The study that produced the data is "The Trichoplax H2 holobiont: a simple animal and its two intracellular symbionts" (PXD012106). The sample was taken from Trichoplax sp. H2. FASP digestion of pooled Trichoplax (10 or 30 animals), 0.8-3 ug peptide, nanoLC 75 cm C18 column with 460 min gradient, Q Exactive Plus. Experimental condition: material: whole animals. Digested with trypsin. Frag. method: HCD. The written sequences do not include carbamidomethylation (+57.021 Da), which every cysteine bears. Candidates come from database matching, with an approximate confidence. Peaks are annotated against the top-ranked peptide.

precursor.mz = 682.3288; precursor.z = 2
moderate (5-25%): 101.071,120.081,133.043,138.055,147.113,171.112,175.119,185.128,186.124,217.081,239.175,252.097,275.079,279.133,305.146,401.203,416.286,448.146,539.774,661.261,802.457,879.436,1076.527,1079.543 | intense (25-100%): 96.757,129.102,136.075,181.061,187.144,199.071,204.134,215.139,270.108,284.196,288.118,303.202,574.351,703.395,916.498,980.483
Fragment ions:
129.102  y1-H2O
133.043  immonium C(cam)
147.113  y1
185.128  int(AI)
186.124  y2-H2O
199.071  b2-H2O
204.134  y2
217.081  b2
270.108  b3-H2O
275.079  int(CN)
284.196  int(AIV)
288.118  b3
303.202  y3
401.203  int(ESAI)
416.286  y4
448.146  b4
574.351  y6
661.261  b6
703.395  y7
802.457  y8
916.498  y9
1076.527  y10
Best hit: (+42.01)-SSACNVESAIVGK (99%)
Modifications: acetylation on the N-terminus | Share of listed intensity explained: 65% | Backbone bonds with an ion: 10 of 12 | Protein match: Glutamyl-tRNA synthetase (TRIADDRAFT_54976, B3RQG2) | Residues: 2-14 | Order taken from the database: S1-S2, S8-A9